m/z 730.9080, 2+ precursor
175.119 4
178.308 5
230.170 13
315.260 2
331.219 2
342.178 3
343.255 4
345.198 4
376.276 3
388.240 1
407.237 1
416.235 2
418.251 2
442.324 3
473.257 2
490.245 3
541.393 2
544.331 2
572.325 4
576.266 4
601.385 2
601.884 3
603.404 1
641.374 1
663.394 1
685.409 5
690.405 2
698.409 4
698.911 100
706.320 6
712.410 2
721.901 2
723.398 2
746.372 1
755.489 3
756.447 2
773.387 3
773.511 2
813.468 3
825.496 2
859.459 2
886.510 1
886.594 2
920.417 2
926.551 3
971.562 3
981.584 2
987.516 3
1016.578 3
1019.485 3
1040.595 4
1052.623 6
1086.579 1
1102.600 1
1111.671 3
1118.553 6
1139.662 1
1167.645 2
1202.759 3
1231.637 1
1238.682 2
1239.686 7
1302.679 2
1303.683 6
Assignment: [TMT6plex]-IVVVDSEMPSR (90%)
Elemental formula: C60[13C]4H110N15[15N]O20S | Precursor mass error: +7.3 ppm | Share of listed intensity explained: 22% | Cleavages seen: 7 of 10 | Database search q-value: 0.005 | Neutral mass: 1459.801 Da
What each peak is: 175.12 y1 | 490.25 y4 | 706.32 y6 | 920.42 y8 | 1019.49 y9 | 1118.55 y10 | 343.26 b1 | 442.32 b2 | 541.39 b3 | 755.49 b5 | 971.56 b7 | 1102.60 b8 | 342.18 y3-17 | 315.26 a1 | 721.90 parent-18(2+) | 230.17 tag ion

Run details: Material from Arabidopsis thaliana was analysed. Experimental condition: strain: Col-4; material: seedlings; genotype: wild type; medium: half-strength Murashige and Skoog, 1% sucrose, agar; fraction: 5. Digestion enzyme: trypsin. Precursors were fragmented using HCD; instrument: Orbitrap Fusion Lumos.